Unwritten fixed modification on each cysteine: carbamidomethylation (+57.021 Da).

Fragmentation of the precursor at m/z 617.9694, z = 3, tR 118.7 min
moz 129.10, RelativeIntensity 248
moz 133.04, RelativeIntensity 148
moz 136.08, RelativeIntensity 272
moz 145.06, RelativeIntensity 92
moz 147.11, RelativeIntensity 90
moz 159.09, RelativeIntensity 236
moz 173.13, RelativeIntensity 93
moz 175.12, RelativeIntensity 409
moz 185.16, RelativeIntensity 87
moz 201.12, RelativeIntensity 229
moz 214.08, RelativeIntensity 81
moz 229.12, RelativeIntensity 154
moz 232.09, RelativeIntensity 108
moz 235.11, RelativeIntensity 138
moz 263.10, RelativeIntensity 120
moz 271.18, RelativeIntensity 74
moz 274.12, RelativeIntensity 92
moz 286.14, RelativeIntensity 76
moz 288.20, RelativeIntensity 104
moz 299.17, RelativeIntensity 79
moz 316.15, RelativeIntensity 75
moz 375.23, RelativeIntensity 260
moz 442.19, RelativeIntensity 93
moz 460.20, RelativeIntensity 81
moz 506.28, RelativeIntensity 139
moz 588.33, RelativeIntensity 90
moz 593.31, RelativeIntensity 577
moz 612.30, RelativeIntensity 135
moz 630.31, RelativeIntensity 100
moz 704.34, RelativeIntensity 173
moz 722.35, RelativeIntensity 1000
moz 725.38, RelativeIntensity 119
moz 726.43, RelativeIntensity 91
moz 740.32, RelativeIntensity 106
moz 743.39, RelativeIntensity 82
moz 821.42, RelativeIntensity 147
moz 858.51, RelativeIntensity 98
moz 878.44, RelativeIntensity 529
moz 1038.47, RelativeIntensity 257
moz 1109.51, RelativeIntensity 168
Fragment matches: 175.12 [y1 +R] | 288.20 [y2 +L] | 375.23 [y3 +S] | 506.28 [y4 +M] | 593.31 [y5 +S] | 722.35 [y6 +E] | 821.42 [y7 +V] | 878.44 [y8 +G] | 1038.47 [y9 +C] | 1109.51 [y10 +A] | 145.06 [b2 +SG] | 232.09 [b3 +S] | 460.20 [b5 +ID] | 630.31 [b7 +LG] | 743.39 [b8 +L] | 271.18 [y2-NH3] | 704.34 [y6-H2O] | 214.08 [b3-H2O] | 442.19 [b5-H2O] | 725.38 [b8-H2O] | 612.30 [precursor-NH3³⁺] | 173.13 [internal-SI-CO] | 201.12 [internal-SI] | 229.12 [internal-ID] | 286.14 [internal-DLG] | 316.15 [internal-SID] | 133.04 [imm. C(cam)]
Assignment: SGSIDLGLACGVESMSLR
Conf.: almost certain, 99%
Molecular formula: C75H130N22O28S2
Calculated mass: 1850.8866 Da
Bonds covered: 14 of 17
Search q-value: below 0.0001
Observed mass: 1850.886 Da
Residues whose order the peaks leave open: S1-G2, I4-D5, L6-G7

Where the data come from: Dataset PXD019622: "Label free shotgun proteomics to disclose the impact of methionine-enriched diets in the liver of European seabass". The sample is from Dicentrarchus labrax. Sample conditions: material: liver; time: 85 days of feeding. The proteins had been digested by trypsin. Which instrument? Q Exactive.